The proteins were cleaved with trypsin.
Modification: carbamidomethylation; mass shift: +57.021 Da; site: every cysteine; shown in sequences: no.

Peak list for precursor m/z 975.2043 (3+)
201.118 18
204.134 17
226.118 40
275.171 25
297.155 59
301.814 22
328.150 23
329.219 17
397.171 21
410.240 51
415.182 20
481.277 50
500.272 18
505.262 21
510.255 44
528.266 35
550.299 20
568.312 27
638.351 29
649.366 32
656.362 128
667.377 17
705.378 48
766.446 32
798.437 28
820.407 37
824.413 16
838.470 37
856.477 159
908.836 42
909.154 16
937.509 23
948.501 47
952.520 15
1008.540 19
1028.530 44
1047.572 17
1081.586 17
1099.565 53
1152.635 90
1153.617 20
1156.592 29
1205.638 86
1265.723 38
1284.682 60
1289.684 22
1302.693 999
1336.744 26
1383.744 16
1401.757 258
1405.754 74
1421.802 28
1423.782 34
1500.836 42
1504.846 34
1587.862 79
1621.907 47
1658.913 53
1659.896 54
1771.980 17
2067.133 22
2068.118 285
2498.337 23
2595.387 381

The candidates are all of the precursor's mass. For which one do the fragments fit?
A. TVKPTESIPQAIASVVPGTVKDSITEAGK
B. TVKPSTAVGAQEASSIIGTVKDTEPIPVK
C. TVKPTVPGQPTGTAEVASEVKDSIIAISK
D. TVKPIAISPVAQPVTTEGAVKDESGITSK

Option A.

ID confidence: almost certain, 99%
Ion assignments: {"1302.693": "y(13)+", "2595.387": "y(26)+", "2068.118": "y(21)+", "1401.757": "y(14)+", "856.477": "b(8)+", "656.362": "b(6)+", "1152.635": "b(11)+", "1205.638": "y(12)+", "1587.862": "y(16)+", "1284.682": "y(13)-H2O+", "297.155": "internal-PQA", "1658.913": "y(17)+", "410.240": "internal-IPQA", "481.277": "internal-PQAIA", "705.378": "y(7)+", "1621.907": "b(16)+", "948.501": "y(9)+", "1500.836": "y(15)+", "226.118": "internal-PQ", "1265.723": "b(12)+", "820.407": "y(8)+", "838.470": "b(8)-H2O+", "528.266": "internal-PTESI", "1504.846": "b(15)-H2O+", "1423.782": "b(14)+", "638.351": "b(6)-H2O+", "568.312": "internal-PQAIAS", "1336.744": "b(13)+", "275.171": "y(3)+", "328.150": "internal-PTE", "2498.337": "y(25)+", "1289.684": "y(26)-NH3++", "505.262": "y(5)+", "415.182": "internal-PTES", "1047.572": "y(10)+", "1771.980": "y(18)+", "204.134": "y(2)+", "1081.586": "b(10)+", "329.219": "b(3)+", "1383.744": "y(14)-H2O+"}